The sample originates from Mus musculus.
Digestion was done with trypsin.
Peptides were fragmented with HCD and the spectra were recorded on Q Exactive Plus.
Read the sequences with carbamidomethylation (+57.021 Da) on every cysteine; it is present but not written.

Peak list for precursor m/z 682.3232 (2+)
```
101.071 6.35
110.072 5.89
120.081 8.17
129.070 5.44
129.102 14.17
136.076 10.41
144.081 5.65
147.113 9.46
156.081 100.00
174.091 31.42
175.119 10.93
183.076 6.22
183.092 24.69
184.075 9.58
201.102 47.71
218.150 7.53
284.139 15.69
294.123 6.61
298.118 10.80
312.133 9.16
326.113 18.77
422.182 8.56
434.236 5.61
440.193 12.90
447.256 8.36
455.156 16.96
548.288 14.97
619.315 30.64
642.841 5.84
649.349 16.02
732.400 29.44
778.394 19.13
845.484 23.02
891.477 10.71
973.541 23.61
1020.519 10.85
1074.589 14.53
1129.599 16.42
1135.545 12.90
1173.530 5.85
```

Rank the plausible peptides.
[+42.0106]-WDELETTTQAK
Est. probability: 0.85

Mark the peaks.
147.113 y1, 218.150 y2, 447.256 y4, 649.349 y6, 778.394 y7, 891.477 y8, 1020.519 y9, 1135.545 y10, 129.102 y1-H2O, 326.113 b2-H2O, 455.156 b3-H2O, 201.102 a1, 101.071 Imm-Q

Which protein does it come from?
Spectrin beta chain (Sptbn2, Q68FG2), residues 1365 to 1375.

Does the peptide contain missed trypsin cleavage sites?
There are none.

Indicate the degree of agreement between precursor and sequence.
Taking 682.3224 as the calculated m/z, the error equals +1.1 ppm.